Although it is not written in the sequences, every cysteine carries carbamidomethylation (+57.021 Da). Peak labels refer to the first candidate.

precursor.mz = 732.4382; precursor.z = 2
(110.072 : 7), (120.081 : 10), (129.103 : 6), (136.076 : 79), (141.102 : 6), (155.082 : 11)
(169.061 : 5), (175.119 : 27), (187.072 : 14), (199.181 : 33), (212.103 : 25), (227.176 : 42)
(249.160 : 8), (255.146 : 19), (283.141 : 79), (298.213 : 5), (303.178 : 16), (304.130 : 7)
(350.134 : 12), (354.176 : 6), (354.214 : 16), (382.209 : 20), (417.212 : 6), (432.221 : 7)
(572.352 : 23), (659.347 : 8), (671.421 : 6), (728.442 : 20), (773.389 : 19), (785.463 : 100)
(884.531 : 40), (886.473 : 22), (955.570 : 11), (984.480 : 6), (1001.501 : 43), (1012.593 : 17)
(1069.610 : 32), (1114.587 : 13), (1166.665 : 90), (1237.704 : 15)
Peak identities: 155.082 [internal PG] | 175.119 [y1] | 199.181 [a2] | 212.103 [internal PGG] | 227.176 [b2] | 283.141 [internal APGG] | 298.213 [b3] | 382.209 [internal PGGAV] | 572.352 [y6] | 671.421 [y7] | 728.442 [y8] | 785.463 [y9] | 884.531 [y10] | 955.570 [y11] | 1012.593 [y12] | 1069.610 [y13] | 1166.665 [y14] | 1237.704 [y15]
Best match: LLAPGGAVGGVGGVALR [firm]
Modifications: none
Chemical formula: C65H114N20O18
Bond coverage: 11 of 16
Neutral mass: 1462.862 Da
Residues the ladder does not order: G12-L16

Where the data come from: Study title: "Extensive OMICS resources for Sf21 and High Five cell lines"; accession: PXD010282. The study covers Spodoptera frugiperda and Trichoplusia ni. The peptides come from proteins digested with trypsin. The software merged each recognised isotope cluster into one peak at charge 1.